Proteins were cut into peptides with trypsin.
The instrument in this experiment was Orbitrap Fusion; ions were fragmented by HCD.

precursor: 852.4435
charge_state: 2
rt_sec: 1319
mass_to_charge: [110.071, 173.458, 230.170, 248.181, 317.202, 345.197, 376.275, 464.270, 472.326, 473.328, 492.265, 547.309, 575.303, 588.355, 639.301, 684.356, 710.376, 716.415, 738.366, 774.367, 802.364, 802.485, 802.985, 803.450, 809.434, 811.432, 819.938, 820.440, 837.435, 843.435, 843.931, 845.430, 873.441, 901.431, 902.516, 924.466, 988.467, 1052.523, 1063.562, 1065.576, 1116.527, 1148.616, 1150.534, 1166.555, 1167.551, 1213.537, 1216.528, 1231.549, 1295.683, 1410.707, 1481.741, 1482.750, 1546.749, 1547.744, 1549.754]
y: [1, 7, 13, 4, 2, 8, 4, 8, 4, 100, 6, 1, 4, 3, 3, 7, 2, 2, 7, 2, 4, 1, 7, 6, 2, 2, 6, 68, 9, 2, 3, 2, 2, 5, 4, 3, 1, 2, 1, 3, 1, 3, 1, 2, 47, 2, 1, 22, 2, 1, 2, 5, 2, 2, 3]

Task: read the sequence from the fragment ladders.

The precursor is at m/z 852.4435, its charge is 2+, and its neutral mass is 1702.872 Da.

Reading the y ions from the C-terminus, with water plus a proton (19.018) as the start:
y1 376.275: +357.257 = K(+229.16)
y2 473.328: +97.053 = P
y3 588.355: +115.027 = D
y4 716.415: +128.060 = Q
y5 803.450: +87.035 = S
y6 902.516: +99.066 = V
y7 1065.576: +163.060 = Y
Step from the final y ion to the whole peptide (MH+): 638.30 = a gap (residues unknown)

Here is the b series, read from the N-terminus and starting from a proton (1.007):
b1 345.197: +344.190 = D with the terminal +229.16
b2 492.265: +147.068 = F
b3 639.301: +147.036 = M(+15.99)
b4 802.364: +163.063 = Y
b5 901.431: +99.067 = V
b6 988.467: +87.036 = S
b7 1116.527: +128.060 = Q
b8 1231.549: +115.022 = D
Spacing between the final b ion and MH+ minus water: 454.32 = possibly K(+229.16) + P

We match the spectrum to [TMT6plex]-DFM[Oxidation]YVSQDPK[TMT6plex], calculated mass 1702.864 Da.

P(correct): 0.99
What each peak is: [(230.17, "cleaved tag"), (317.20, "a1"), (345.20, "b1"), (376.28, "y1"), (464.27, "a2"), (473.33, "y2"), (492.27, "b2"), (575.30, "b3-CH4SO"), (588.36, "y3"), (639.30, "b3"), (716.42, "y4"), (738.37, "b4-CH4SO"), (774.37, "a4"), (802.36, "b4"), (803.45, "y5"), (820.44, "precursor-CH4SO²⁺"), (837.44, "b5-CH4SO"), (843.44, "precursor-H2O²⁺"), (843.93, "precursor-NH3²⁺"), (873.44, "a5"), (901.43, "b5"), (902.52, "y6"), (924.47, "b6-CH4SO"), (988.47, "b6"), (1052.52, "b7-CH4SO"), (1065.58, "y7"), (1116.53, "b7"), (1148.62, "y8-CH4SO"), (1167.55, "b8-CH4SO"), (1213.54, "b8-H2O"), (1231.55, "b8"), (1295.68, "y9-CH4SO")]